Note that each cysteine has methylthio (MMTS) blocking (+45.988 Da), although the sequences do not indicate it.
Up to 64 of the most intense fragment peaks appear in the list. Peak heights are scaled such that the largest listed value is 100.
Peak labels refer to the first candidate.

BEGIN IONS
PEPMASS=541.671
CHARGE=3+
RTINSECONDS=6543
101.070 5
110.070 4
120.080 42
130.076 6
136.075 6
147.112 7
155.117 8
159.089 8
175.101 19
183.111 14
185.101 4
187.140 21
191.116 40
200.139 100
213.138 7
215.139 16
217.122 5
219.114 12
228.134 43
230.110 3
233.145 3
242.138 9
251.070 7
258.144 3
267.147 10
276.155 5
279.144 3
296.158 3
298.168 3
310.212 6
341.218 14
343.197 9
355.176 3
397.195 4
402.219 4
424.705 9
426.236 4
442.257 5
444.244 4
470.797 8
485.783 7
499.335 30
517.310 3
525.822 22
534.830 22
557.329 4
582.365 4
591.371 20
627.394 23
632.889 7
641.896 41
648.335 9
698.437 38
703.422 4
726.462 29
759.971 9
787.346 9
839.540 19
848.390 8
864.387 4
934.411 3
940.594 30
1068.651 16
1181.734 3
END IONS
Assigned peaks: [(499.335, "y_4+"), (627.394, "y_5+"), (726.462, "y_6+"), (839.540, "y_7+"), (940.594, "y_8+"), (470.797, "y_8++"), (1068.651, "y_9+"), (534.830, "y_9++"), (1181.734, "y_10+"), (591.371, "y_10++"), (641.896, "y_11++"), (698.437, "y_12++"), (228.134, "b_2+"), (341.218, "b_3+"), (525.822, "y_9-H2O++"), (582.365, "y_10-H2O++"), (632.889, "y_11-H2O++"), (200.139, "a_2+"), (215.139, "int IT"), (343.197, "int TLQ"), (444.244, "int TLQT"), (101.070, "immonium Q")]
Proposed peptide: NLITLQTLVQPVKR (prob. 99%)
Mods: none; Share of listed intensity explained: 59%; Bond coverage: 9 of 13; Taxon: Heligmosomoides polygyrus; Observed mass: 1621.991 Da; Stretches of unproven order: N1-L2, P11-R14

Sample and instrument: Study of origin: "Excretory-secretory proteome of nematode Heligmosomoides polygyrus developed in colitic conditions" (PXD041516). Species: Heligmosomoides polygyrus bakeri. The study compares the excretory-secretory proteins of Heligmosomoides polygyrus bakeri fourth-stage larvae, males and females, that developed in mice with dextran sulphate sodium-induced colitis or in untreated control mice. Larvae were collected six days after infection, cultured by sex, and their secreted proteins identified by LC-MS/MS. Sample details: material: excretory-secretory products; time: L4 stage (6 days post infection). Protease used: trypsin. The spectra were recorded on LTQ Orbitrap Elite.